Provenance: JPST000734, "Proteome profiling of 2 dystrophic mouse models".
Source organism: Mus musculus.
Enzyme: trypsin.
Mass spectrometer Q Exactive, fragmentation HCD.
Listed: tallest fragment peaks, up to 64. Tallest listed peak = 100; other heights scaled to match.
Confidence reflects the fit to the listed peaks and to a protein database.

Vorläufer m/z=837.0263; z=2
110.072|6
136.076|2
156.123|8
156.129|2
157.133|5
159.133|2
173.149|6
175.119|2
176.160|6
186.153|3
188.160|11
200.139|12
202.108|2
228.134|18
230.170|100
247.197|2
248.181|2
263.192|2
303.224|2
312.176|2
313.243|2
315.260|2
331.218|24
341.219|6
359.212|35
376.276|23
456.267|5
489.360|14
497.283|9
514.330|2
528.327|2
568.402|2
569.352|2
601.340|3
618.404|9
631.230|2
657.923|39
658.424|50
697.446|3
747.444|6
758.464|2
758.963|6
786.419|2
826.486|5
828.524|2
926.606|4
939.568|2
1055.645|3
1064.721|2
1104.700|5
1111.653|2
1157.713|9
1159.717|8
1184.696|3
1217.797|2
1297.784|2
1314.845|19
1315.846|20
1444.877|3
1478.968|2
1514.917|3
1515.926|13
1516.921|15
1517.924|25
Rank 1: [+229.1629]-EPIK[+229.1629]EELK[+229.1629] 0.99
Elemental formula: C68[13C]12H136N13[15N]3O21
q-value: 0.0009
Neutral mass: 1672.038 Da
Order not fixed by the main ion series: none
Annotated peaks:
whole tag 230.17
y7^2 isotope 658.42
y7^2 657.92
b1 359.21
a1 331.22
y1 376.28
y7 isotope 1315.85
y7 1314.85
y2 489.36
y3 618.40
y4 747.44
y5 1104.70
int(PIK[+229.1629]EE) 826.49
b2 456.27
b4 926.61
b6 1184.70
int(PIK[+229.1629]E) 697.45
b5 1055.65
b3 569.35
int(PIK[+229.1629]EEL) 939.57
precursor-17^2 828.52
b5^2 528.33
b7 1297.78
y6 1217.80
int(PIK[+229.1629]) 568.40